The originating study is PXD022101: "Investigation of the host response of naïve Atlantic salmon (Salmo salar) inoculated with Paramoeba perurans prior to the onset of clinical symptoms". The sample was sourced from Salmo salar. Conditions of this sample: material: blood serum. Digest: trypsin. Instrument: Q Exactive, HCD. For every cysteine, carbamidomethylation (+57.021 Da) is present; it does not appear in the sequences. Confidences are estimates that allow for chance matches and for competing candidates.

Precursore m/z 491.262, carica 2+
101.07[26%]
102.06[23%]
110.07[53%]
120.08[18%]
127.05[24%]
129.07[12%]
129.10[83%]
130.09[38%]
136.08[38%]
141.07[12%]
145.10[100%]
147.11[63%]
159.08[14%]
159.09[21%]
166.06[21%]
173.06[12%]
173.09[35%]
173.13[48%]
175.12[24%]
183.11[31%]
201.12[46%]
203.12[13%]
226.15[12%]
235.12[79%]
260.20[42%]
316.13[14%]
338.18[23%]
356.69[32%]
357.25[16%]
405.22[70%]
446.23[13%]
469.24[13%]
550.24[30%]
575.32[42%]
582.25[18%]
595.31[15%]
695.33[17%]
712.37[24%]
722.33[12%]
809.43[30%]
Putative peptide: TAPHWEIK
Est. probability: 0.99
Alternatives: none
Modified residues: none | Calculated monoisotopic mass: 980.5080 Da | Bond coverage: 5 of 7 | Precursor neutral mass: 980.509 Da
Fragment assignments: 102.06 Imm-E, 110.07 Imm-H, 129.10 y1-H2O, 130.09 y1-NH3, 145.10 a2, 147.11 y1, 159.09 Imm-W, 173.09 b2, 235.12 internal-PH, 260.20 y2, 316.13 internal-WE, 356.69 y5++, 405.22 y6++, 550.24 internal-PHWE, 575.32 y4, 712.37 y5, 722.33 b6, 809.43 y6